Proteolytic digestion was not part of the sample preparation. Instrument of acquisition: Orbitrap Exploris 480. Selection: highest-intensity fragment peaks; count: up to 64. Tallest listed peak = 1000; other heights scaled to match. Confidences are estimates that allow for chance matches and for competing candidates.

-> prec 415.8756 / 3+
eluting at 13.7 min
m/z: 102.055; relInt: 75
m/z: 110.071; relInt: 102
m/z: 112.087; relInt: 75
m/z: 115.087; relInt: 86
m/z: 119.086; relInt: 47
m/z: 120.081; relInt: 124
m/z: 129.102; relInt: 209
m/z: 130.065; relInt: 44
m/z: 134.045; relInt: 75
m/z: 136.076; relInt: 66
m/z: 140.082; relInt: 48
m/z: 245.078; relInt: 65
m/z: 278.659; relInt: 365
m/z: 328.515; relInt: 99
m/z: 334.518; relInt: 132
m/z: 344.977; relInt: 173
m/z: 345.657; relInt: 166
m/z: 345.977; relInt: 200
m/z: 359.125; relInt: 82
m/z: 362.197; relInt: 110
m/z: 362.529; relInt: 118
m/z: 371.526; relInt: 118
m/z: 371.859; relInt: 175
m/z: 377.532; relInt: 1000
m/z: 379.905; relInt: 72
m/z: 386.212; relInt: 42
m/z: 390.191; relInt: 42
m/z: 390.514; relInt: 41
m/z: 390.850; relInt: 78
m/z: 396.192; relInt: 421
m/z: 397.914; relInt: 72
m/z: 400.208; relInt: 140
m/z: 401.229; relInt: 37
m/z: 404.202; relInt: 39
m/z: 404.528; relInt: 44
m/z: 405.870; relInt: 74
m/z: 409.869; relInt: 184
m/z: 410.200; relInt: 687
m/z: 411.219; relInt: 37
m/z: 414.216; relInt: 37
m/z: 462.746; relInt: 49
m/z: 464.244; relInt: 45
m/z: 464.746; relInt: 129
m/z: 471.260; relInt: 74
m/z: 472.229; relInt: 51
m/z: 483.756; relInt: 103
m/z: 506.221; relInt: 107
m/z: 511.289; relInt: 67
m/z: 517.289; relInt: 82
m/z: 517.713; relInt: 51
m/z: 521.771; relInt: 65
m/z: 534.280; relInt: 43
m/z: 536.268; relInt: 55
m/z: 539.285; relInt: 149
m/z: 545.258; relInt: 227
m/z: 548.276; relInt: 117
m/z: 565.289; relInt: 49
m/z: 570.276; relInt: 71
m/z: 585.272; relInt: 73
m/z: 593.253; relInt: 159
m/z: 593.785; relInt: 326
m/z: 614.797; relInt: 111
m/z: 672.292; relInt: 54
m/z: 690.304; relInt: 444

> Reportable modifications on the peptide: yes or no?
Negative.

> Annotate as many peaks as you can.
y(1)+ +D 134.045
y(4)+ +SRE 506.221
y(5)+ +S 593.253
y(6)+ +P 690.304
y(6)++ 345.657
y(9)++ +GWR 545.258
b(3)+ +RGW 400.208
b(4)++ +R 278.659
b(7)++ +PSS 414.216
y(2)-H2O+ 245.078
y(6)-H2O+ 672.292
b(4)-NH3+ 539.285
b(8)-NH3++ 483.756
b(9)-NH3++ 548.276
p-H2O+++ 409.869
p-NH3+++ 410.200
imm(E) 102.055
imm(R-NH3) 112.087

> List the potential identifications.
1) RGWRPSSRED, 99%

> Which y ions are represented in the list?
y1, y4, y5, y6 and y9.

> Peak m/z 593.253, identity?
m/z 593.253 is identified as y(5)+, representing the last 5 residues (SSRED), charge 1+.

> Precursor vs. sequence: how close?
Theoretical m/z 415.8743; mass error +3.2 ppm.

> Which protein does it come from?
Chromogranin-A (CHGA, P10645), residues 392 to 401.